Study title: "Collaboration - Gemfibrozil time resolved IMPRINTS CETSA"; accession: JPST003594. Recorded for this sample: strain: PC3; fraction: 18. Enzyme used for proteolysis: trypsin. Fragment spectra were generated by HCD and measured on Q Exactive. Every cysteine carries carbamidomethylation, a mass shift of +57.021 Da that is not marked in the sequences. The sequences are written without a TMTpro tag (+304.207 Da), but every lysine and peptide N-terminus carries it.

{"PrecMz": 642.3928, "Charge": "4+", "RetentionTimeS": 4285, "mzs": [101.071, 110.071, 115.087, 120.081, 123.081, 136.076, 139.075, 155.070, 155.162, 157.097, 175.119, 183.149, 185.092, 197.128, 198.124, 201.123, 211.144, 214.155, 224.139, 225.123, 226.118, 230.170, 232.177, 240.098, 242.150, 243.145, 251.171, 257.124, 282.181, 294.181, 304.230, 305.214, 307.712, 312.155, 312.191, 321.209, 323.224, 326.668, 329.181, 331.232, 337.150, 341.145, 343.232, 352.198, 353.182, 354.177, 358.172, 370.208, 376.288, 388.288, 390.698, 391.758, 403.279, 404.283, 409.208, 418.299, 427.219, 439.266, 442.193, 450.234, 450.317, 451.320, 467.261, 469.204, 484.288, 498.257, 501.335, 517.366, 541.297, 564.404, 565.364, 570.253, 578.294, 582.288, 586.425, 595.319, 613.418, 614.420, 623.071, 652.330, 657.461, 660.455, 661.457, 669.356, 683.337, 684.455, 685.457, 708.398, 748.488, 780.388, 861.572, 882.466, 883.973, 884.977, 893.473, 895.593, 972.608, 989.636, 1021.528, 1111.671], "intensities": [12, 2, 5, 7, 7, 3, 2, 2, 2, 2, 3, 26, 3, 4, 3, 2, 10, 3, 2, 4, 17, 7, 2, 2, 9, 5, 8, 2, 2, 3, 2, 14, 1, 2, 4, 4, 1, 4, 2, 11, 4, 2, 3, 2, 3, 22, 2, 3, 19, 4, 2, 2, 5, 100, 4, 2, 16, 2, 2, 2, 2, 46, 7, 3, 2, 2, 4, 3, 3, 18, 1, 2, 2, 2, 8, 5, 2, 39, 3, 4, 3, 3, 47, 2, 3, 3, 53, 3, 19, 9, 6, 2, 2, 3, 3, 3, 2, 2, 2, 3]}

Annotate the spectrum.
101.071 = imm Q; 157.097 = SP-CO internal; 183.149 = PL-CO internal; 185.092 = SP internal; 198.124 = PQ-CO internal; 201.123 = LS internal; 211.144 = PL internal; 214.155 = QL-CO internal; 226.118 = PQ internal; 242.150 = QL internal; 257.124 = QQ internal; 282.181 = PLA internal; 294.181 = PIT-H2O internal; 305.214 = whole tag; 312.191 = PIT internal; 329.181 = QLS internal; 331.232 = y3 2+; 341.145 = DPQ internal; 354.177 = PQQ internal; 370.208 = QQL internal; 376.288 = a1; 404.283 = b1; 427.219 = PITD internal; 442.193 = TDPQ internal; 451.320 = y1; 467.261 = PQQL internal; 469.204 = DPQQ internal; 501.335 = b2; 564.404 = y2; 586.425 = a3; 595.319 = PQQLQ internal; 614.420 = b3; 652.330 = PITDPQ internal; 657.461 = a4; 661.457 = y3; 685.457 = b4; 748.488 = y4; 861.572 = y5; 895.593 = b6; 972.608 = y6-NH3; 989.636 = y6; 1111.671 = b8

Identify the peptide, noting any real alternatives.
VPLAPITDPQQLQLSPLK
Confidence: 0.99

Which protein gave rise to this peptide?
Ribonucleoside-diphosphate reductase subunit M2 (RRM2, P31350), residues 6 to 23.

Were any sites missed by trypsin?
The peptide contains none.

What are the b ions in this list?
b1, b2, b3, b4, b6 and b8.